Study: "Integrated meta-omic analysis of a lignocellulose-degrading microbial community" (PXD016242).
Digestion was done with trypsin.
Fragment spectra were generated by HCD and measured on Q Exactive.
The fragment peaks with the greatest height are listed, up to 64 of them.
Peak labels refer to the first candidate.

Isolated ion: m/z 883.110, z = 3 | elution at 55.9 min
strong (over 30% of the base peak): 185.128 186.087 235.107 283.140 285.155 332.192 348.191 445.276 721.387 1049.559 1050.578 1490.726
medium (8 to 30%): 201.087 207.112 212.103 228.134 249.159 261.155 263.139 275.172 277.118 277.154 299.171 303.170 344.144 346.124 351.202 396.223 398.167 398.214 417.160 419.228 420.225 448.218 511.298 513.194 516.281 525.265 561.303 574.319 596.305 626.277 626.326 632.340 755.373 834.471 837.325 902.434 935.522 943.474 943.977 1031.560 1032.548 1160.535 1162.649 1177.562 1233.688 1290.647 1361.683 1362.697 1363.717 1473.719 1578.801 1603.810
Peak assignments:
261.155,y2
398.214,y3
511.298,y4
626.326,y5
755.373,y6
902.434,y7
1177.562,y9
1290.647,y10
1361.683,y11
1490.726,y12
1603.810,y13
943.474,y16 2+
185.128,b2
348.191,b3
419.228,b4
1160.535,y9-NH3
283.140,int(PNA)
299.171,int(NAI)
344.144,int(LDD)
396.223,int(PNAI)
398.167,int(DPNA)
525.265,int(PNAIE)
596.305,int(PNAIEA)
943.977,y16 2+ M+1
1362.697,y11 M+1
Candidate peptides:
1) AIYALDDPNAIEALQFFEDLHNK | confident
Elemental formula: C121H179N29O38
Theoretical neutral mass: 2646.2966 Da
Share of listed intensity explained: 36%
Protein match: Extracellular solute-binding protein family 1 (Cthe_1046, A3DE99)
Protein positions: 249-271
Protein's organism: Acetivibrio thermocellus
Order not fixed by the main ion series: A1-I2, L5-D7, P8-A10, Q15-F16, N22-K23